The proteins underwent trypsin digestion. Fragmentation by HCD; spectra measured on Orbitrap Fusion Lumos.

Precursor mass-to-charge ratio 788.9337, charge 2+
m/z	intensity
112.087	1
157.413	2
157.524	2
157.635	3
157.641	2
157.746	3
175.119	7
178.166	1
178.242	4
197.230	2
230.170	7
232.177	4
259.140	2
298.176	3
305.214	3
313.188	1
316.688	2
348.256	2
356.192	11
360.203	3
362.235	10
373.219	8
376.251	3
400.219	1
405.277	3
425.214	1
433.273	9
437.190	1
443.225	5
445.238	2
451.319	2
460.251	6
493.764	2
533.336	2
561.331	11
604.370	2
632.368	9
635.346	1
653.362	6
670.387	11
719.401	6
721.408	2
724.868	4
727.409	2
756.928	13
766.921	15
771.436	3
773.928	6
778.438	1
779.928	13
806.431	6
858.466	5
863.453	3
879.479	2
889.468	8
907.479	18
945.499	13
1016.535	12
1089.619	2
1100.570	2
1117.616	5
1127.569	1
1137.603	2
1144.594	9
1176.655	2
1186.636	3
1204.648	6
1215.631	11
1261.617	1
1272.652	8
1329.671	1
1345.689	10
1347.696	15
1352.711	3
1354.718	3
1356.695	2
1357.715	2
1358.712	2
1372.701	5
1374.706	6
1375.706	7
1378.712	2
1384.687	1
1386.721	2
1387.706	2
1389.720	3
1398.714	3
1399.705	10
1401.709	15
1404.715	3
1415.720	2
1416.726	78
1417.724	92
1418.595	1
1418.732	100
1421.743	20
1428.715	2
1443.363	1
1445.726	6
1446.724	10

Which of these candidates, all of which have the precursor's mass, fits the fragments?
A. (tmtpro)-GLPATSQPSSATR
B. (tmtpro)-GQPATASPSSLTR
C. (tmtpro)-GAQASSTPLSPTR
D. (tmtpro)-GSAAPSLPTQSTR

(tmtpro)-GAQASSTPLSPTR (C). The number of matched b and y ions is 3 for A, 4 for B, 19 for C and 6 for D.

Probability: 99%
Ions assigned: 112.087 -> R-NH3 immonium, 175.119 -> y1, 259.140 -> y2-NH3, 298.176 -> int(PLS), 305.214 -> intact tag, 356.192 -> y3-NH3, 362.235 -> b1, 373.219 -> y3, 405.277 -> a2, 433.273 -> b2, 443.225 -> y4-NH3, 460.251 -> y4, 533.336 -> a3, 561.331 -> b3, 604.370 -> a4, 632.368 -> b4, 653.362 -> y6-NH3, 670.387 -> y6, 719.401 -> b5, 771.436 -> y7, 778.438 -> a6, 779.928 -> precursor-H2O²⁺, 806.431 -> b6, 858.466 -> y8, 879.479 -> a7, 889.468 -> b7-H2O, 907.479 -> b7, 945.499 -> y9, 1016.535 -> y10, 1089.619 -> a9, 1117.616 -> b9, 1127.569 -> y11-NH3, 1144.594 -> y11, 1176.655 -> a10, 1186.636 -> b10-H2O, 1204.648 -> b10, 1215.631 -> y12